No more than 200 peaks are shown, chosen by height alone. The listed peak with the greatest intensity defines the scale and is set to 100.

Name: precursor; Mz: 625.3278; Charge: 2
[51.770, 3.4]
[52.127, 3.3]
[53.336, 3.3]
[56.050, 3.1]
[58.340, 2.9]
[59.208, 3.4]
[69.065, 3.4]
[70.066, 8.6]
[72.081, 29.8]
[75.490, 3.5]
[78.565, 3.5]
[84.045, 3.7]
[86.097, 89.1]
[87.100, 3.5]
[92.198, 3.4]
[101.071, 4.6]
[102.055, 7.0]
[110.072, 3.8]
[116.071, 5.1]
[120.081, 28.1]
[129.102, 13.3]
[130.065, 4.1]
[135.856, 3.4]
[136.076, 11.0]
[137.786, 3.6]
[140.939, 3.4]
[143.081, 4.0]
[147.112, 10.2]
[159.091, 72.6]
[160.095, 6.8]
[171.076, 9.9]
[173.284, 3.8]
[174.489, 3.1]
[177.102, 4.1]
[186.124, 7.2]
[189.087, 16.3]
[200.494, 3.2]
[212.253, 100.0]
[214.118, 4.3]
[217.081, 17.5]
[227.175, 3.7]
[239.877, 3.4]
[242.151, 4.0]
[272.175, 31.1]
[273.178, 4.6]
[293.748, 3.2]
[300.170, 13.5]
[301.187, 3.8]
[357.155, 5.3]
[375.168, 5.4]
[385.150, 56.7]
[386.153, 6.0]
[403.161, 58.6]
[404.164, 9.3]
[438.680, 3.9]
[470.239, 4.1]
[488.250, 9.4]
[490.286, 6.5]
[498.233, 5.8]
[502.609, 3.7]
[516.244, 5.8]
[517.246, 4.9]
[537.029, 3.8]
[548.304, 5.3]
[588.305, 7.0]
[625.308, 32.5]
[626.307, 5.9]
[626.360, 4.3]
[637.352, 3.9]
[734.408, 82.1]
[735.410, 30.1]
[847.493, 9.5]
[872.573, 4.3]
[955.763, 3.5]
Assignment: DTWIPFTLEK (almost certain, 99%)
PTMs: none
Formula: C60H88N12O17
Theoretical neutral mass: 1248.6390 Da
Bond coverage: 6 of 9
Protein match: cytochrome-b5 reductase (CNAG_05462, J9VWT4)
Species: Cryptococcus neoformans
Precursor neutral mass: 1248.641 Da
Order not shown by the fragments: D1-T2, T7-E9
Ions assigned: 147.112 [y1 +K]; 490.286 [y4 +TLE]; 637.352 [y5 +F]; 734.408 [y6 +P]; 847.493 [y7 +I]; 217.081 [b2 +DT]; 403.161 [b3 +W]; 516.244 [b4 +I]; 129.102 [y1-H2O]; 385.150 [b3-H2O]; 498.233 [b4-H2O]; 189.087 [a2]; 375.168 [a3]; 488.250 [a4]; 272.175 [internal WI-CO]; 300.170 [internal WI]; 588.305 [internal PFTLE]; 70.066 [imm P]; 84.045 [imm E-H2O]; 86.097 [imm L/I]; 102.055 [imm E]; 120.081 [imm F]; 159.091 [imm W]; 87.100 [imm L/I isotope]; 160.095 [imm W isotope]; 273.178 [internal WI-CO isotope]; 386.153 [b3-H2O isotope]; 404.164 [b3 isotope]; 735.410 [y6 isotope]

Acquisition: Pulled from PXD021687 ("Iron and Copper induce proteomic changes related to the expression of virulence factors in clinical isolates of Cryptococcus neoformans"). Source organism: Cryptococcus neoformans VNI. Recorded for this sample: strain: clinical isolate 2807 (VNI); material: cytoplasmic protein extract of yeast cells; medium: minimal medium. Digestion protease: trypsin. The spectra were recorded on Q Exactive HF.